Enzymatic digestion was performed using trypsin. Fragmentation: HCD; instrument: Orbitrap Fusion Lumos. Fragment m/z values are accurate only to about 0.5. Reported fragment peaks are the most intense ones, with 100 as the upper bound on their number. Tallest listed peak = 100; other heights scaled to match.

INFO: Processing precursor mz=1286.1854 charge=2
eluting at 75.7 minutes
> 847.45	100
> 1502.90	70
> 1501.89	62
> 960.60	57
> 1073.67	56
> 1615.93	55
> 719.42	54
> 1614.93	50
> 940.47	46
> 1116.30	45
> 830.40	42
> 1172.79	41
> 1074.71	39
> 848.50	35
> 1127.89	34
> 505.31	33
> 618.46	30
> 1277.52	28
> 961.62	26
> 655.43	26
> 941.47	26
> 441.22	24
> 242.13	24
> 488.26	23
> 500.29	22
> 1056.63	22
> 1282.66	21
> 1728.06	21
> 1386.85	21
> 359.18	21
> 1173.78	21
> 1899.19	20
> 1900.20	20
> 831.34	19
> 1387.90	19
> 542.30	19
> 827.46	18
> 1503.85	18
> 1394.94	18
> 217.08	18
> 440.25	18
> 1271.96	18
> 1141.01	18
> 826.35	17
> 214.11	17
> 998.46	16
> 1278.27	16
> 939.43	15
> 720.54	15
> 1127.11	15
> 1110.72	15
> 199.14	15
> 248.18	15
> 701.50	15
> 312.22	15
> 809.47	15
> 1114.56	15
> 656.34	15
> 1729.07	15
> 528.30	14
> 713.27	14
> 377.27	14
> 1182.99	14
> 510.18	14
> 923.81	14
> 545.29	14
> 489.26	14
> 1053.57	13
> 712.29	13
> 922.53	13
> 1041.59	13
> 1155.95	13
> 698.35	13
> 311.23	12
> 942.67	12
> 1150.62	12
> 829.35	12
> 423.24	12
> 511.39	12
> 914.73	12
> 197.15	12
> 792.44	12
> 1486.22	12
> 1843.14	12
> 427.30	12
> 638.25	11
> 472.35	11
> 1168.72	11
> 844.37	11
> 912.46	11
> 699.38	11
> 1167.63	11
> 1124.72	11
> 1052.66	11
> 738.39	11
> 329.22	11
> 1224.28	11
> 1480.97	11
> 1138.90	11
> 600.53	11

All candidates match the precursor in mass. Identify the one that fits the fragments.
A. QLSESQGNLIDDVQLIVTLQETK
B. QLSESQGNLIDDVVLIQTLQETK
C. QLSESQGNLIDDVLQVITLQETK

B
b and y ions with a match: 16 for A, 19 for B and 16 for C.

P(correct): 0.99
Labelled peaks: y2 = 248.18 | y3 = 377.27 | y4 = 505.31 | y5 = 618.46 | y6 = 719.42 | y7 = 847.45 | y8 = 960.60 | y9 = 1073.67 | y10 = 1172.79 | y12 = 1386.85 | y13 = 1501.89 | y14 = 1614.93 | y15 = 1728.06 | y17 = 1899.19 | b2 = 242.13 | b3 = 329.22 | b5 = 545.29 | b8 = 844.37 | y4-NH3 = 488.26 | y9-NH3 = 1056.63 | b3-H2O = 311.23 | b3-NH3 = 312.22 | b4-H2O = 440.25 | b4-NH3 = 441.22 | b5-NH3 = 528.30 | b6-H2O = 655.43 | b7-H2O = 712.29 | b7-NH3 = 713.27 | b8-H2O = 826.35 | b8-NH3 = 827.46 | b9-H2O = 939.43 | b9-NH3 = 940.47 | b10-H2O = 1052.66 | b10-NH3 = 1053.57 | b11-H2O = 1167.63 | b12-H2O = 1282.66 | a2 = 214.11 | y6 M+1 = 720.54 | y7 M+1 = 848.50 | b9-NH3 M+1 = 941.47 | y8 M+1 = 961.62 | y9 M+1 = 1074.71 | y10 M+1 = 1173.78 | y12 M+1 = 1387.90 | y13 M+1 = 1502.90 | y14 M+1 = 1615.93 | y15 M+1 = 1729.07 | y17 M+1 = 1900.20